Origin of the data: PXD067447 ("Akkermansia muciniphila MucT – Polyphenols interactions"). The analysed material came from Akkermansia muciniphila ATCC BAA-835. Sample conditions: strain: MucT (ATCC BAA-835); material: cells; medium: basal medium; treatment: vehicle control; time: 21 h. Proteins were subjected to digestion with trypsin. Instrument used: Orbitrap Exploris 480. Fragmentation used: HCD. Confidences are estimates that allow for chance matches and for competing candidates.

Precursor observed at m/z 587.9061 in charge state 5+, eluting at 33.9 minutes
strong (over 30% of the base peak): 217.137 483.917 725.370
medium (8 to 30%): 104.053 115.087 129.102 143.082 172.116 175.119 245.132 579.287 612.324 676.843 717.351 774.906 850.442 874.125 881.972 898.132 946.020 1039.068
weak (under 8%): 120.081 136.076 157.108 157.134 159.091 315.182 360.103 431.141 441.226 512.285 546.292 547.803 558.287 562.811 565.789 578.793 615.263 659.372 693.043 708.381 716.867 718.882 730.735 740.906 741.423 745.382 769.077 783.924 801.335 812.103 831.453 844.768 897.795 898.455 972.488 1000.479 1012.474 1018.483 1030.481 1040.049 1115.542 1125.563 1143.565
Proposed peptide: MIAADEDIWKTLVPEEAHRSALHFR
Estimated confidence: 99%
Molecular formula: C131H203N37O38S; Error: +4.4 ppm
Matched peaks:
- y12^2+, 725.37
- a2, 217.14
- y12^3+, 483.92
- y21^3+, 850.44
- y15^2+, 881.97
- imm. M, 104.05
- y13^2+, 774.91
- b2, 245.13
- y10^2+, 612.32
- y1, 175.12
- int AA-28, 115.09
- y11^2+, 676.84
- y16^2+, 946.02
- y23^3+ isotope, 898.13
- int AA, 143.08
- y17^2+, 1039.07
- y14^2+, 831.45
- imm. W, 159.09
- y9^2+, 547.80
- int DED, 360.10
- y19^3+, 769.08
- y23^3+, 897.80
- y1-18, 157.11
- y18^3+, 730.74
- imm. F, 120.08
- int WK, 315.18
- int ADED, 431.14
- y17^3+, 693.04
- y8^2+, 512.29